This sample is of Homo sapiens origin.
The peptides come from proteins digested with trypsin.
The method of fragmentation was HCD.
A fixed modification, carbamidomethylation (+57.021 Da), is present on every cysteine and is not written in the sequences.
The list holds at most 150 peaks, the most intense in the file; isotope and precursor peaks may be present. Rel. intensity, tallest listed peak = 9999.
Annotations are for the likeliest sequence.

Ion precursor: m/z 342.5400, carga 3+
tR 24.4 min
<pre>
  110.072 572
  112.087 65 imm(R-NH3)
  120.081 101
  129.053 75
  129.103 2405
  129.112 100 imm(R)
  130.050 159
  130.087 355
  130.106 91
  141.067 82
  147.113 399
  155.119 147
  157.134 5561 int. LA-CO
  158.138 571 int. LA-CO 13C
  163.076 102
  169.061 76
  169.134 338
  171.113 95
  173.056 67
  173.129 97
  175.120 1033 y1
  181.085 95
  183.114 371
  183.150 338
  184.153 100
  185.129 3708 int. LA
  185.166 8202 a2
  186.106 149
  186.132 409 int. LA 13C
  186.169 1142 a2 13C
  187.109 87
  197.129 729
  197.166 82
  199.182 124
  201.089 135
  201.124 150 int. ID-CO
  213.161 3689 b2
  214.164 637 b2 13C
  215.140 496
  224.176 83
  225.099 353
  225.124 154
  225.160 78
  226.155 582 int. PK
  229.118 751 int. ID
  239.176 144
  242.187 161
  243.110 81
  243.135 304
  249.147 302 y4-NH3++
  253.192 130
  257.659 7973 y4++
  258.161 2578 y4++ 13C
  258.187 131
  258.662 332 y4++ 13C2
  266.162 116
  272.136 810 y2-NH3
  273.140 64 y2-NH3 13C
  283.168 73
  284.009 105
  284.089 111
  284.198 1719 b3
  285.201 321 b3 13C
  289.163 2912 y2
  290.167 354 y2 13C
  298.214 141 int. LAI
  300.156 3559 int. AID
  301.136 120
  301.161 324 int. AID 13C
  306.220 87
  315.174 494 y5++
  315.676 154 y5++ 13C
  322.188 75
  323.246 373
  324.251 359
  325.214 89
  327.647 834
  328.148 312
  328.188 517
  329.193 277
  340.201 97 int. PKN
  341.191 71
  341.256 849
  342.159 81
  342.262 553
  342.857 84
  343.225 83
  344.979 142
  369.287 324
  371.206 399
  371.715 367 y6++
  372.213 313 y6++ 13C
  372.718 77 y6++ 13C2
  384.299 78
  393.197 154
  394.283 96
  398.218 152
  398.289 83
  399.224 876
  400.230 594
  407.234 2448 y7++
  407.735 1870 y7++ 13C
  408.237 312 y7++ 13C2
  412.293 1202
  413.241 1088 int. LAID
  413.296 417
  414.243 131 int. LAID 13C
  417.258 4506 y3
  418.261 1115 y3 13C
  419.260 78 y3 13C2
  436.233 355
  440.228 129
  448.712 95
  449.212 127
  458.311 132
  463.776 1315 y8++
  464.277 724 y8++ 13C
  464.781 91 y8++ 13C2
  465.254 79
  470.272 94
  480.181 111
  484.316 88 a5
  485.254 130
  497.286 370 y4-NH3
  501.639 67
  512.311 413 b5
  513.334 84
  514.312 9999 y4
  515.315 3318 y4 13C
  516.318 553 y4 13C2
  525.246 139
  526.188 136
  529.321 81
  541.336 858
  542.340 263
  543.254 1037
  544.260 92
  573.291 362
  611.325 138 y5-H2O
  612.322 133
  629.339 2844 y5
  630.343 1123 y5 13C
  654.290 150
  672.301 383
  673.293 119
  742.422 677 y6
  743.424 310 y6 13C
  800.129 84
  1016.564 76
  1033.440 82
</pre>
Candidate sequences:
- VLAIDPKNR	good
Modified residues: none
Chemical formula: C45H80N14O13
Cleavages seen: 8 of 8
Organism: Homo sapiens
Observed mass: 1024.598 Da